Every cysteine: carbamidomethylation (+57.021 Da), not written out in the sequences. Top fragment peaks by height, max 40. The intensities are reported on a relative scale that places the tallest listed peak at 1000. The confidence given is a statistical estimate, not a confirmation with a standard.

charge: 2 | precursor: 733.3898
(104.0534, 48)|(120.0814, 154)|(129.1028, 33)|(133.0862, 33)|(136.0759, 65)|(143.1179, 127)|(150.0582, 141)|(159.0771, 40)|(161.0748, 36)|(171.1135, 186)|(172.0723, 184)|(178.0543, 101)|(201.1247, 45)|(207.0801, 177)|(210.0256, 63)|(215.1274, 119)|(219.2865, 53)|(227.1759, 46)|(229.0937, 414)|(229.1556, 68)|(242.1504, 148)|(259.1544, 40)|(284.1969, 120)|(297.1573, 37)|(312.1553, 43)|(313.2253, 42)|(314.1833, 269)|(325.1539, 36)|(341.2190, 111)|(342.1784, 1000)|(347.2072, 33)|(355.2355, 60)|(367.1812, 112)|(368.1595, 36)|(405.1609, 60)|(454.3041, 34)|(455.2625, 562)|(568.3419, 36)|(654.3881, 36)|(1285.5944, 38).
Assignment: AVAVIAEYLESLGM (confident)
Calculated mass: 1464.7534 Da; Error: +7.9 ppm; Matched intensity: 26%; Bond coverage: 7 of 13; Order taken from the database: A1-V2, A6-E7, Y8-L12
What each peak is: 150.0582 (y1); 207.0801 (y2); 171.1135 (b2); 242.1504 (b3); 341.2190 (b4); 454.3041 (b5); 654.3881 (b7); 143.1179 (a2); 313.2253 (a4); 284.1969 (AVI internal); 355.2355 (AVIA internal); 104.0534 (Imm-M); 136.0759 (Imm-Y)

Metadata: Source species: Nematostella vectensis. The study asks how abiotic stress affects venom (toxin) production in the sea anemone Nematostella vectensis from populations along a latitudinal cline. For proteomics, female polyps from a Massachusetts and a North Carolina population were exposed to a combined stress (heat, salinity, UV) or kept at control conditions, and their proteomes were compared by label-free quantification, with control and stress samples run in pairs and technical triplicates. Sample details: material: whole polyps (3 females pooled); strain: North Carolina population; treatment: control (20 °C, normal conditions). Proteins were subjected to digestion with trypsin. The fragmentation method was HCD, and the measurements were made on Q Exactive.